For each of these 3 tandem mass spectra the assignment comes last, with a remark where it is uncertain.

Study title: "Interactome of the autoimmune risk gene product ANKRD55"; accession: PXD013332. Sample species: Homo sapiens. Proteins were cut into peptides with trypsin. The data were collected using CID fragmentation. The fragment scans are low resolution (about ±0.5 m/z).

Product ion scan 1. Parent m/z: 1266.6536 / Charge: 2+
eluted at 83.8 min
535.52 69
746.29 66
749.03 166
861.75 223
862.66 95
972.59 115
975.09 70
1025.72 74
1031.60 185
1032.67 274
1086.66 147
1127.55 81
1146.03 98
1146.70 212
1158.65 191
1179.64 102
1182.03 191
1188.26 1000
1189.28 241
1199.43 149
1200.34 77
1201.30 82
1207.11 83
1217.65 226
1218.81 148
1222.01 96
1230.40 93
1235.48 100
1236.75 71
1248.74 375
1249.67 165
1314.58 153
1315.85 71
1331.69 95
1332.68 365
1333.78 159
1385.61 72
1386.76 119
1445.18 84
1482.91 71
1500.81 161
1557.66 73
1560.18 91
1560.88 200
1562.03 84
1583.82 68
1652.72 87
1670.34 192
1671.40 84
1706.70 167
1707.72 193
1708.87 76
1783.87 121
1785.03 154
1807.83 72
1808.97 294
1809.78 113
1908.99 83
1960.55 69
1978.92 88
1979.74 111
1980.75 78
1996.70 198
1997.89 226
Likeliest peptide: GVPQ(deam)IEVTFDIDANGILSVTATDR
Certainty: 0.30
Other possibilities: GVPQIEVTFDIDANGILSVTATDR picked at isotope +1 (0.25); GVPQIEVTFDIDAN(deam)GILSVTATDR (0.25)
Ions assigned for the leading candidate:
b9 972.59
y10 1032.67
y11 1146.70
y22^2 1188.26
y12 1217.65
y12 13C 1218.81
y13 1332.68
y13 13C 1333.78
b13 1386.76
b14-H2O 1482.91
b14 1500.81
b15 1557.66
y15 1560.88
y15 13C 1562.03
b16-H2O 1652.72
y16 1707.72
y16 13C 1708.87
b17 1783.87
b17 13C 1785.03
y17 1808.97
y17 13C 1809.78

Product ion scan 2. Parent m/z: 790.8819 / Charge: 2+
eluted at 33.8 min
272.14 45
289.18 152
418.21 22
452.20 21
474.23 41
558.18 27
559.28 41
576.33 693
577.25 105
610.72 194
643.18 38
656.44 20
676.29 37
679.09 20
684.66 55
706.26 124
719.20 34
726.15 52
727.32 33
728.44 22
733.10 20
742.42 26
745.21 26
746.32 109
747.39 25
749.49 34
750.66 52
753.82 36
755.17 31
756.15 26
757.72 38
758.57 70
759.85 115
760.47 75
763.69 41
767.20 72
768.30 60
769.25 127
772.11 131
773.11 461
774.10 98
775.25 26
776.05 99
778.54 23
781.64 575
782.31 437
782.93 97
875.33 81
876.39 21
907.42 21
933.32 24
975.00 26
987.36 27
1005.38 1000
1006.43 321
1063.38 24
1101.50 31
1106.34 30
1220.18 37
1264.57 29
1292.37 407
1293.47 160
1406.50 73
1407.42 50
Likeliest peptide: no reliable match

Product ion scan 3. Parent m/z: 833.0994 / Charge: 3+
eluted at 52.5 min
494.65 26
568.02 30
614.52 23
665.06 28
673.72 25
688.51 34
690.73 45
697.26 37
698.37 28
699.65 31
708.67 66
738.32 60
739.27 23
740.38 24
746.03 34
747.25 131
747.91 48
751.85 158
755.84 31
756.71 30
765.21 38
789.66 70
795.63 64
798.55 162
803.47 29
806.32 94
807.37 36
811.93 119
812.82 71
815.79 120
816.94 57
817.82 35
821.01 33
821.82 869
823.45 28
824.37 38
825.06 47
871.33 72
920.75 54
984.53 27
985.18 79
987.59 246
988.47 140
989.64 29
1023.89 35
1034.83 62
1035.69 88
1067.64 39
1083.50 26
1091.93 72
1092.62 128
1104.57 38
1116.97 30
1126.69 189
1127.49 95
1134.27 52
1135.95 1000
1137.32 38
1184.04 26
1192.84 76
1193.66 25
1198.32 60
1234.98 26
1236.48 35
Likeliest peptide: unassigned